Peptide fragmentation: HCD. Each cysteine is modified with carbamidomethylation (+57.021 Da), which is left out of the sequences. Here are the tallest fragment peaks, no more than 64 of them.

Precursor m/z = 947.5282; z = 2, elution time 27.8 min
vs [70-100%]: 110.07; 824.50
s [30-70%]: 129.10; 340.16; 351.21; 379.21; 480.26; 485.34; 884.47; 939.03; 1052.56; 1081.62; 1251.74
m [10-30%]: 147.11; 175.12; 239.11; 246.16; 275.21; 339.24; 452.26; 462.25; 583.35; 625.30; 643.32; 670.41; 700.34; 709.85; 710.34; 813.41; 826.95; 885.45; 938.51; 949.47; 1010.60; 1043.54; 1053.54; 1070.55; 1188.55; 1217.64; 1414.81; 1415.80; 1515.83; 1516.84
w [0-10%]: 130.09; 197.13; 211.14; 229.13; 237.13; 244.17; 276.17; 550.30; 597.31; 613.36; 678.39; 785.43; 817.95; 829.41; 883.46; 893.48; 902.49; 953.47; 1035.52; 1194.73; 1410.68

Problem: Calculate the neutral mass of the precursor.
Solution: 1893.042 Da, calculated as (m/z − 1.00728) × 2.

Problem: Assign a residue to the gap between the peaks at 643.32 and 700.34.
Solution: That is a gap of 57.02, so it matches glycine (G) (residue mass 57.02).

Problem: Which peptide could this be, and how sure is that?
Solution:
1) AAVHTYGIASVPNQPLKK | 99%

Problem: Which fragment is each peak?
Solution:
110.07  immonium H
129.10  y1-H2O
130.09  y1-NH3
147.11  y1
197.13  internal VP
211.14  internal PL
237.13  internal VH
239.11  internal HT
275.21  y2
339.24  internal PLK
340.16  internal PNQ
351.21  a4
379.21  b4
452.26  a5
462.25  b5-H2O
480.26  b5
485.34  y4
550.30  internal PNQPL
625.30  b6-H2O
643.32  b6
678.39  internal PNQPLK
700.34  b7
785.43  a8
813.41  b8
817.95  y15-H2O++
824.50  y7
826.95  y15++
884.47  b9
938.51  precursor-H2O++
939.03  precursor-NH3++
953.47  b10-H2O
1010.60  y9
1052.56  b11-H2O
1070.55  b11
1081.62  y10
1194.73  y11
1251.74  y12
1414.81  y13
1415.80  y13 13C
1515.83  y14
1516.84  y14 13C